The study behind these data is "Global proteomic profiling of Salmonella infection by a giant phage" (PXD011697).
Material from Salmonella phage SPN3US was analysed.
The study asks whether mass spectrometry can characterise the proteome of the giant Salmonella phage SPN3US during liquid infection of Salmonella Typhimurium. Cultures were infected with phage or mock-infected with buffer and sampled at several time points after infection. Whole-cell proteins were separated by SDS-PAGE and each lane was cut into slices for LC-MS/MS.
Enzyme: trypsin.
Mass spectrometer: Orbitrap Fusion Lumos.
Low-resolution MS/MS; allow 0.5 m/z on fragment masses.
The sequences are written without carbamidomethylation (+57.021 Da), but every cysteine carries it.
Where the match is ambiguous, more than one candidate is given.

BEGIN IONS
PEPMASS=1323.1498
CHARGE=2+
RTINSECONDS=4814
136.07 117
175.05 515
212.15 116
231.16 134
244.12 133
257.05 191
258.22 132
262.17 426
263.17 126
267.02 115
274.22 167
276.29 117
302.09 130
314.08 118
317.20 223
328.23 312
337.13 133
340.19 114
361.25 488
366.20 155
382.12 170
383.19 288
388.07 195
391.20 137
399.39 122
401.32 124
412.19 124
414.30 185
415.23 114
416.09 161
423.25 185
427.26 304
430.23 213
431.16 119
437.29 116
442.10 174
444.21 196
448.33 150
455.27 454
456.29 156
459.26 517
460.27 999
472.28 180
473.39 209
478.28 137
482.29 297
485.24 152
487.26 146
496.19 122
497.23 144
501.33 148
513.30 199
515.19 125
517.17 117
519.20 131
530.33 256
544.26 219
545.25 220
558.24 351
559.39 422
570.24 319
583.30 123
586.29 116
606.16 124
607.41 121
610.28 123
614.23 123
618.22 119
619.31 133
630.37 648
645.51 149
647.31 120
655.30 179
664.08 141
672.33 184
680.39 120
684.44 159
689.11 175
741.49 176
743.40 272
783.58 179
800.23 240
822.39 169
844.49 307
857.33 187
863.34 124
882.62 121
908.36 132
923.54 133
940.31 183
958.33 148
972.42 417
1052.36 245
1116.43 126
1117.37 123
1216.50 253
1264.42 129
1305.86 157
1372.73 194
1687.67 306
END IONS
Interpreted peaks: 460.27 = y4 | 630.37 = y6 | 459.26 = b5 | 175.05 = y1 | 361.25 = y3 | 262.17 = y2 | 559.39 = y5 | 972.42 = y9 | 558.24 = b6 | 328.23 = b4 | 844.49 = y8 | 1687.67 = y16 | 743.40 = y7 | 530.33 = a6 | 1216.50 = y11 | 800.23 = b8 | 1372.73 = y13 | 857.33 = b9 | 672.33 = b7 | 940.31 = b10-H2O | 655.30 = b7-NH3 | 442.10 = b5-NH3 | 958.33 = b10 | 244.12 = y2-H2O | 923.54 = y18²⁺
Shortlist:
1. AAGQMVNQGTPMSGVEDQTIAVVVSR (confidence 99%)
Mods: none; Elemental formula: C109H185N33O39S2; Monoisotopic mass: 2644.2949 Da; Backbone bonds with an ion: 18 of 25; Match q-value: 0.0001; Order taken from the database: A1-Q4, P11-S13, G14-V15, E16-D17